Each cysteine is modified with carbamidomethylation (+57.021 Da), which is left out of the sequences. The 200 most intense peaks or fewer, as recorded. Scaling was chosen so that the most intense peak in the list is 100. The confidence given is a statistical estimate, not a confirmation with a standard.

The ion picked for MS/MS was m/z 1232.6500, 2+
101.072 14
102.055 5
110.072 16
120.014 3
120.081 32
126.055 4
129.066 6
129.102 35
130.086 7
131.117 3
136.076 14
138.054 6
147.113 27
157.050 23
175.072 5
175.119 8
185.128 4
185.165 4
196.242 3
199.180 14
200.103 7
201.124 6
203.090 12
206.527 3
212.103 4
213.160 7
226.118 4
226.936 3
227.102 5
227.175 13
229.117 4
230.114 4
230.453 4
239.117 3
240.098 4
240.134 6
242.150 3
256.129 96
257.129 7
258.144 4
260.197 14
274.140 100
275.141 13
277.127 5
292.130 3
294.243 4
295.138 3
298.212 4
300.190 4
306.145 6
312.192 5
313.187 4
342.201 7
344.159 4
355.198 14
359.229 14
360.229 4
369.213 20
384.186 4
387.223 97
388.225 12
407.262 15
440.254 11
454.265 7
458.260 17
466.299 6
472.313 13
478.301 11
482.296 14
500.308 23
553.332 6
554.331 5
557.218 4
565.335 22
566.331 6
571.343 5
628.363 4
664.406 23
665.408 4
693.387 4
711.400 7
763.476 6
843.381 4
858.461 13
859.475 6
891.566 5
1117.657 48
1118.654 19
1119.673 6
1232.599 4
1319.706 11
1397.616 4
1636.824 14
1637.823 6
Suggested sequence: SSVLIAQQTDTSDPEKVVSAFLK via the M+1 peak
Probability: 70%
Other contenders: SSVLIAQQ(+0.98)TDTSDPEKVVSAFLK (10%); SSVLIAQ(+0.98)QTDTSDPEKVVSAFLK (10%)
Observed mass: 2463.285 Da (M+1 peak)
Identified fragments under the best match: 101.072 = Imm-Q | 102.055 = Imm-E | 120.081 = Imm-F | 129.102 = y1-18 | 130.086 = y1-17 | 147.113 = y1 | 175.072 = b2 | 185.128 = IA internal | 185.165 = VL-28 internal | 199.180 = LI-28 internal | 200.103 = AQ internal | 212.103 = QT-18 internal | 213.160 = VL internal | 227.102 = PE internal | 227.175 = LI internal | 230.114 = QT internal | 240.134 = EK-18 internal | 256.129 = b3-18 | 258.144 = EK internal | 260.197 = y2 | 274.140 = b3 | 275.141 = b3 M+1 | 298.212 = LIA internal | 300.190 = SVL internal | 306.145 = SAF internal | 313.187 = IAQ internal | 355.198 = PEK internal | 359.229 = a4 | 360.229 = a4 M+1 | 369.213 = b4-18 | 387.223 = b4 | 388.225 = b4 M+1 | 407.262 = y3 | 454.265 = PEKV internal | 472.313 = a5 | 478.301 = y4 | 482.296 = b5-18 | 500.308 = b5 | 553.332 = b6-18 | 554.331 = b6-18 M+1 | 565.335 = y5 | 571.343 = b6 | 664.406 = y6 | 665.408 = y6 M+1 | 763.476 = y7 | 891.566 = y8 | 1117.657 = y10 | 1118.654 = y10 M+1 | 1319.706 = y12 | 1636.824 = y15 | 1637.823 = y15 M+1

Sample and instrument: The sample derives from Homo sapiens. The enzyme used for digestion was trypsin. Tandem mass spectra were obtained by HCD.